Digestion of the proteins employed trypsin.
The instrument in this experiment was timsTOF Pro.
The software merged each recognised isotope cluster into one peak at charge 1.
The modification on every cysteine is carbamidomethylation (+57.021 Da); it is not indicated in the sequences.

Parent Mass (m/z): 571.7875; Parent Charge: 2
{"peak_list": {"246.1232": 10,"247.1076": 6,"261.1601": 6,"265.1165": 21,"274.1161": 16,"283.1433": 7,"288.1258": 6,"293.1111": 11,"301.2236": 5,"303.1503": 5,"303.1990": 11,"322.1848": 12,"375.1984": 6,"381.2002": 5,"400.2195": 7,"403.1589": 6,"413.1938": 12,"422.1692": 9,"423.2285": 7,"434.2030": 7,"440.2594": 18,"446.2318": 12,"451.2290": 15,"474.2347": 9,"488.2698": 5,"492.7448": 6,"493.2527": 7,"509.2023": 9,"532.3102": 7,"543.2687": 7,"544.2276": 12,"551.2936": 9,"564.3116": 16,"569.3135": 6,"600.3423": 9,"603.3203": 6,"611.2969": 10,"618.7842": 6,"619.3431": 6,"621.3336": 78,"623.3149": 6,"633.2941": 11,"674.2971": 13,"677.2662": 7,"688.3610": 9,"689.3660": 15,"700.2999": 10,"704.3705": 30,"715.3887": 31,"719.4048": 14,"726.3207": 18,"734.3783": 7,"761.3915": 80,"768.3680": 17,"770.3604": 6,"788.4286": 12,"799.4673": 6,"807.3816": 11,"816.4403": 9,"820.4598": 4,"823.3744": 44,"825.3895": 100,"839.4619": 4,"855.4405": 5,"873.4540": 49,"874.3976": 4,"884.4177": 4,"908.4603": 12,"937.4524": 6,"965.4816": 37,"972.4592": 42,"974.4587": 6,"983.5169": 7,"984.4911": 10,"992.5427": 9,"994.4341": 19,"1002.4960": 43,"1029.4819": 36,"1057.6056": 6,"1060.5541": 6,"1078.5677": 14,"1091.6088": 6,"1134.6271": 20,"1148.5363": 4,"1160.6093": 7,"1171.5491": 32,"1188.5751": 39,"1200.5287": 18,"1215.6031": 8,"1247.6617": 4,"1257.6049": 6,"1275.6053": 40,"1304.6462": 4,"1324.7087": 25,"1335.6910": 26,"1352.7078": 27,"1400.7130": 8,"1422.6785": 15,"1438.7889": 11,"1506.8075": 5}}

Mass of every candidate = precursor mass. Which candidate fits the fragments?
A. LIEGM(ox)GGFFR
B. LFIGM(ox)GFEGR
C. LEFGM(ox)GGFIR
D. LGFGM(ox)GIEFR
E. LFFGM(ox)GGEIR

Selected: D, LGFGM(ox)GIEFR. b and y ions matched in the spectrum: 2 for A, 3 for B, 1 for C, 10 for D and 3 for E.

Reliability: very strong
Assigned peaks: 322.1848 (y2); 375.1984 (b4); 381.2002 (y7-64^2); 413.1938 (y7^2); 434.2030 (y3-17); 451.2290 (y3); 564.3116 (y4); 603.3203 (y5-18); 621.3336 (y5); 704.3705 (y6-64); 761.3915 (y7-64); 768.3680 (y6); 807.3816 (y7-18); 825.3895 (y7); 908.4603 (y8-64); 965.4816 (y9-64); 972.4592 (y8); 1029.4819 (y9)